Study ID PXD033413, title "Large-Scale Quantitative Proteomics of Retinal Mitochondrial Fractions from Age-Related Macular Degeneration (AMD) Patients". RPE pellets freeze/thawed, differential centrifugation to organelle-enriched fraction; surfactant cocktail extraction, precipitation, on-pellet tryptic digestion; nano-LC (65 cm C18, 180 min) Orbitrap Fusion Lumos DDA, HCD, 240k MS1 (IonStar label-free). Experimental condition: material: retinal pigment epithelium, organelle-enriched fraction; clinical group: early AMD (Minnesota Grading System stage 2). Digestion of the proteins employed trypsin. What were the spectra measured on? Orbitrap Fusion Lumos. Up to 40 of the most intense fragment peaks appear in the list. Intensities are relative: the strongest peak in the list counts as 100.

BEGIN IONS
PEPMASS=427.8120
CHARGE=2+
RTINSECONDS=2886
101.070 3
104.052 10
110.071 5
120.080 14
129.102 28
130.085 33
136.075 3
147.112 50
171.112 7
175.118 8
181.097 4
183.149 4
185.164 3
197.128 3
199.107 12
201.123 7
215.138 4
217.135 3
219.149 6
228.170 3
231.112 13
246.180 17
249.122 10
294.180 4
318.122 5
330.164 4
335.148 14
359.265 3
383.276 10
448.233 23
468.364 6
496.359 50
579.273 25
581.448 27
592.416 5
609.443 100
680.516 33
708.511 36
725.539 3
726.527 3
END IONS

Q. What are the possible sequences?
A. RIILLVK
Estimated probability: 95%
Other contenders: -

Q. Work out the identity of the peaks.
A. 129.102: y1-H2O | 130.085: y1-NH3 | 147.112: y1 | 228.170: y2-H2O | 246.180: y2 | 359.265: y3 | 383.276: b3 | 468.364: a4 | 496.359: b4 | 581.448: a5 | 592.416: b5-NH3 | 609.443: b5 | 680.516: a6 | 708.511: b6

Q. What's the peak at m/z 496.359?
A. It is b4 at m/z 496.359: the first 4 residues (RIIL), charge 1+.

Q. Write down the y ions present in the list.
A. y1, y2 and y3.